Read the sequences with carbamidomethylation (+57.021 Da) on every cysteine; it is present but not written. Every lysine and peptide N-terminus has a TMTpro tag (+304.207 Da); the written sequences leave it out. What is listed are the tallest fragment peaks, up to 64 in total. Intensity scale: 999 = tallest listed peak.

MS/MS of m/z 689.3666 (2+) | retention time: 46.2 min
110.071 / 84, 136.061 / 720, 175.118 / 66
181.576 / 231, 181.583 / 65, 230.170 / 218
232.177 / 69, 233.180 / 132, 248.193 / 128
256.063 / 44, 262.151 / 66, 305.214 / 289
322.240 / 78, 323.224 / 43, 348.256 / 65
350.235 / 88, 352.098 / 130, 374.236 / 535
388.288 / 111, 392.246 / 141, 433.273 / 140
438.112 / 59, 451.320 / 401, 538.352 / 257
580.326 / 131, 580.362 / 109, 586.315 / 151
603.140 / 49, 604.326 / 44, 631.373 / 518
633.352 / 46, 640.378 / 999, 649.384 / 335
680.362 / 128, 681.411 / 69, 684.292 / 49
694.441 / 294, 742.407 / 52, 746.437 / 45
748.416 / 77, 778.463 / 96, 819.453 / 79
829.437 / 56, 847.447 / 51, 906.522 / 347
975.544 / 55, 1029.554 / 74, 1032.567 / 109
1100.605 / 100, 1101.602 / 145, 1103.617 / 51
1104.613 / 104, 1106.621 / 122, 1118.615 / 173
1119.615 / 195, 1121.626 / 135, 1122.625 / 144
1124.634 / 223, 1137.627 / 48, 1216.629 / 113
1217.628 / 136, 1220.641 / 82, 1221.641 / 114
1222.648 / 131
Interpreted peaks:
451.320  y(1)
538.352  y(2)
694.441  y(4)
906.522  y(6)
684.292  b(3)
586.315  b(3)-H3PO4
742.407  b(5)-H3PO4
829.437  b(6)-H3PO4
640.378  parent-H3PO4²⁺
680.362  parent-H2O²⁺
305.214  cleaved tag
Likeliest peptide: S[Phospho]PDGVSK (prob. 99%)
Mods: phosphorylation on S1 | Molecular formula: C44[13C]14H99N10[15N]4O21P | Monoisotopic mass: 1376.7198 Da | Bond coverage: 4 of 6 | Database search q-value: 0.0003 | Source protein: Golgin subfamily A member 4 (Golga4, Q91VW5) | Protein's organism: Mus musculus | Order not fixed by the main ion series: P2-D3, G4-V5

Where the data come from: Sample: Mus musculus. Recorded for this sample: material: bone marrow-derived macrophages. Digestion of the proteins employed trypsin. MS2 spectra: HCD, acquired on Orbitrap Eclipse.